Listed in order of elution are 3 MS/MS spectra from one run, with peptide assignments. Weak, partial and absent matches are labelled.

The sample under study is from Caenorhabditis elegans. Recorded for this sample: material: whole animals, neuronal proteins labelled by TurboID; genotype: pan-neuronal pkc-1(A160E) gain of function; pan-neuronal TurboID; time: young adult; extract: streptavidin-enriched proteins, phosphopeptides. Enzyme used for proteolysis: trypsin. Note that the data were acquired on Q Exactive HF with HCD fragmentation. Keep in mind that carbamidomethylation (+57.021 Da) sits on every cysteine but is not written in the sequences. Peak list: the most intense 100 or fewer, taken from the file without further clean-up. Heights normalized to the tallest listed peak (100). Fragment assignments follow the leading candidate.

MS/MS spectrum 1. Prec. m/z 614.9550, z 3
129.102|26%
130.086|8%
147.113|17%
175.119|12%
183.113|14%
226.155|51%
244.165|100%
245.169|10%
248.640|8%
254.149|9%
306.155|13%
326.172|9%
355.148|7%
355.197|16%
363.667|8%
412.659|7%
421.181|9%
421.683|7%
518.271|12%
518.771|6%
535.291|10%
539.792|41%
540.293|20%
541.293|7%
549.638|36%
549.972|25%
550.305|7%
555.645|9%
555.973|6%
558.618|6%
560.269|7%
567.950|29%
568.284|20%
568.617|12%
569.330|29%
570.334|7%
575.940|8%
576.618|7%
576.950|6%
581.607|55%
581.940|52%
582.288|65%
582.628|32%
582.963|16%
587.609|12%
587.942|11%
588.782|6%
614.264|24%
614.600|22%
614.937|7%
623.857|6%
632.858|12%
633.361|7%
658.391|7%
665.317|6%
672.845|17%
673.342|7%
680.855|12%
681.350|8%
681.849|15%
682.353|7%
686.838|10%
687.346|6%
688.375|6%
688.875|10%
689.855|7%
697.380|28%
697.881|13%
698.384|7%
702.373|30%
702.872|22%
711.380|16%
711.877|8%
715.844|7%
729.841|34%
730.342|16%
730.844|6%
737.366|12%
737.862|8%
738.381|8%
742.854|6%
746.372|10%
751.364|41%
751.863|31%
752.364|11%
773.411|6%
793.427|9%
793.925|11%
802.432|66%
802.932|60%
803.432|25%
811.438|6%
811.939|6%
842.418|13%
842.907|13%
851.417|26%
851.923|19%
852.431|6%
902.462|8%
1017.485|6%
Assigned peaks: 147.113 -> y1 +K | 244.165 -> y2 +P | 569.330 -> y5 +PVE | 681.849 -> y11^2+ | 746.372 -> y12^2+ +E | 129.102 -> y1-H2O | 130.086 -> y1-NH3 | 226.155 -> y2-H2O | 355.197 -> y3-H2O | 632.858 -> y11-H3PO4^2+ | 672.845 -> y11-H2O^2+ | 697.380 -> y12-H3PO4^2+ | 737.366 -> y12-H2O^2+ | 254.149 -> b3-H3PO4 | 588.782 -> b10-H3PO4^2+ | 686.838 -> b12-H3PO4^2+ | 751.364 -> b13-H3PO4^2+ | 326.172 -> int(PVE) | 245.169 -> y2 isotope | 570.334 -> y5 isotope | 633.361 -> y11-H3PO4^2+ isotope | 673.342 -> y11-H2O^2+ isotope | 682.353 -> y11^2+ isotope | 697.881 -> y12-H3PO4^2+ isotope | 698.384 -> y12-H3PO4^2+ 2nd isotope | 737.862 -> y12-H2O^2+ isotope | 751.863 -> b13-H3PO4^2+ isotope | 752.364 -> b13-H3PO4^2+ 2nd isotope
Putative peptide: AS[+79.9663]IESLNRRS[+79.9663]PVEPK (prob. 50%); else AS[+79.9663]IES[+79.9663]LNRRSPVEPK (prob. 45%)
From protein: AO13 ankyrin (unc-44, Q17343) | Position in protein: 6063-6077 | Species: Caenorhabditis elegans

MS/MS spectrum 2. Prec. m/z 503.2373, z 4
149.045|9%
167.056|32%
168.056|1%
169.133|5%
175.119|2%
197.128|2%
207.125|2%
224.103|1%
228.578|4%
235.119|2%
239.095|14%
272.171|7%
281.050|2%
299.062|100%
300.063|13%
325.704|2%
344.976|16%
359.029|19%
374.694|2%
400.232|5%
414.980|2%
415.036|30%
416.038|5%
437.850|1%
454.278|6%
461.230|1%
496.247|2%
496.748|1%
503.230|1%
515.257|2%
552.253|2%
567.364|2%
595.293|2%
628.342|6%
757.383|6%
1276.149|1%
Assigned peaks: 175.119 -> y1 +R | 272.171 -> y2 +P | 400.232 -> y3 +Q | 515.257 -> y4 +D | 628.342 -> y5 +I | 757.383 -> y6 +E | 496.247 -> y8^2+ +PH | 461.230 -> b9-H3PO4^2+ | 496.748 -> y8^2+ isotope
Putative peptide: KGS[+79.9663]IDGHMLPHEIDQPR (prob. 90%)
Share of listed intensity explained: 10% | From protein: Protein Scribble homolog let-413 (let-413, O61967) | Position in protein: 485-501 | Species: Caenorhabditis elegans

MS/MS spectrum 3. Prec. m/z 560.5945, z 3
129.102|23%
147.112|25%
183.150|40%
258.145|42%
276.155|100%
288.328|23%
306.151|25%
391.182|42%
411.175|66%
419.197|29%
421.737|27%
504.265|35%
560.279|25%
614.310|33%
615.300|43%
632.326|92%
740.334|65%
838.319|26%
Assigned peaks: 147.112 -> y1 +K | 276.155 -> y2 +E | 391.182 -> y3 +D | 504.265 -> y4 +I | 632.326 -> y5 +Q | 421.737 -> y7^2+ +PI | 838.319 -> b7 | 129.102 -> y1-H2O | 258.145 -> y2-H2O | 614.310 -> y5-H2O | 615.300 -> y5-NH3 | 411.175 -> b4-H3PO4 | 306.151 -> b6-H3PO4^2+ | 740.334 -> b7-H3PO4 | 419.197 -> b8-H3PO4^2+
Putative peptide: GS[+79.9663]FHVTEPIQIDEK (prob. 85%); else GSFHVT[+79.9663]EPIQIDEK (prob. 15%)
Share of listed intensity explained: 88% | From protein: Isoform b of Inositol hexakisphosphate and diphosphoinositol-pentakisphosphate kinase (F46F11.1, P91309-2) | Position in protein: 1047-1060 | Species: Caenorhabditis elegans